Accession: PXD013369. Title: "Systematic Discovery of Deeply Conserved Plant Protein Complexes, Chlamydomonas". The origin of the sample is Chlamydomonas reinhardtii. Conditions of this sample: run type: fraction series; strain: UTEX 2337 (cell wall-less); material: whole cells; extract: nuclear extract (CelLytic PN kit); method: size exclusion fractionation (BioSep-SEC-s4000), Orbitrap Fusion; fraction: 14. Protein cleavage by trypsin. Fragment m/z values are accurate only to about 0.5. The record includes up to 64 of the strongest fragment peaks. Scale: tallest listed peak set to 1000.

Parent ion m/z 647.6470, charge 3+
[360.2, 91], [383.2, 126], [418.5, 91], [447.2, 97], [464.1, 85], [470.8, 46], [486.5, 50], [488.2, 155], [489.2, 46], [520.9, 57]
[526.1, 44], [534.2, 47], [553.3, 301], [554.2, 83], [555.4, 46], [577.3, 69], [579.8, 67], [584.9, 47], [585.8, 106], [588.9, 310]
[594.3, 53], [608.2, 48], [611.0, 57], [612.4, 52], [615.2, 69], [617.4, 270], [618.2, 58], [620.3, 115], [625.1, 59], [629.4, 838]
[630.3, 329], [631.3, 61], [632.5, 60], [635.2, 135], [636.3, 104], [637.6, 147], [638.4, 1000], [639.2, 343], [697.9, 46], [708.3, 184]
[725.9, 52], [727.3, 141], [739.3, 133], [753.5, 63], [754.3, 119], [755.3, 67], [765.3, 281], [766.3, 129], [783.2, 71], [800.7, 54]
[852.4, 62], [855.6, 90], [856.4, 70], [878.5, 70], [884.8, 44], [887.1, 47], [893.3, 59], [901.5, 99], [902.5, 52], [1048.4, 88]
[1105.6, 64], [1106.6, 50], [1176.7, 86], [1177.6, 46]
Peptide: APPPTPGPDAFGAGGYQQGR
P(correct): 99%
PTMs: none
Formula: C86H125N25O27
Monoisotopic mass: 1939.9177 Da
Backbone bonds with an ion: 10 of 19
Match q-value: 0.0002
Measured neutral mass: 1939.919 Da
Order not shown by the fragments: A1-P2, P3-T5, P6-A10, G15-Y16, G19-R20
What each peak is: 588.9 is b13++; 553.3 is b12++; 765.3 is y7; 617.4 is b14++; 708.3 is y6; 488.2 is y4; 727.3 is b16++; 739.3 is y15++; 766.3 is y7 isotope; 383.2 is y7++; 901.5 is b10; 447.2 is y9++ or b5-NH3; 360.2 is y3; 855.6 is b18++; 1048.4 is b11; 1176.7 is b13; 464.1 is b5; 579.8 is b13-H2O++; 1105.6 is b12; 893.3 is y9; 520.9 is y10++; 902.5 is b10 isotope; 1106.6 is b12 isotope; 608.2 is b14-H2O++; 887.1 is y18++; 1177.6 is b13 isotope; 489.2 is y4 isotope